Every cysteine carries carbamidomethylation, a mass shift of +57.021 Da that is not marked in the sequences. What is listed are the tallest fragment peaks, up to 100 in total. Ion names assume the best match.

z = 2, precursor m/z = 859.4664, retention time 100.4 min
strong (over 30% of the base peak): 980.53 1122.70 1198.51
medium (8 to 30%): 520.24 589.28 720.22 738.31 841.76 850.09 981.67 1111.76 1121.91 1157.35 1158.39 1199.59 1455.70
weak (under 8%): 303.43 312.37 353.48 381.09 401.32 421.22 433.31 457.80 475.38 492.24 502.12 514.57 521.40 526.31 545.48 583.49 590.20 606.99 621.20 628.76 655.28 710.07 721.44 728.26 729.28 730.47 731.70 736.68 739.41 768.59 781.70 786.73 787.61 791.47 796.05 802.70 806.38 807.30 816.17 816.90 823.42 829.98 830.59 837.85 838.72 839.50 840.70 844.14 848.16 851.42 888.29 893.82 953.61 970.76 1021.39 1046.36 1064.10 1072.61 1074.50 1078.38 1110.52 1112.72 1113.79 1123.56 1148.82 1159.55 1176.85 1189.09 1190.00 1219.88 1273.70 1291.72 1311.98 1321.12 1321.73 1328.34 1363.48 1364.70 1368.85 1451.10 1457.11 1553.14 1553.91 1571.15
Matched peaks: {"a5": 492.24, "b5": 520.24, "b5 13C": 521.40, "y4": 526.31, "b6-18": 589.28, "b6-18 13C": 590.20, "y5": 655.28, "b7-18": 720.22, "b7": 738.31, "b7 13C": 739.41, "precursor-18^2+": 850.09, "y8": 980.53, "y8 13C": 981.67, "y9": 1111.76, "y9 13C": 1112.72, "y10": 1198.51, "y10 13C": 1199.59, "y13": 1455.70}
Assignment: YVSGISMPIDEFLIK(+6), probability 99%
Elemental formula: C74[13C]6H126N16O23S
Calculated mass: 1716.9104 Da
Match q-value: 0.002
Observed mass: 1716.918 Da

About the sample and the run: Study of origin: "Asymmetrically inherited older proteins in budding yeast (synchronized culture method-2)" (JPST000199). Sample organism: Saccharomyces cerevisiae. The sample: run type: fraction series; material: mother cells; time: one synchronized cell cycle from virgin G1 cells; fraction: 4. Protease used: trypsin. For these measurements the instrument was LTQ Orbitrap. Expect fragment mass errors of up to 0.5 m/z.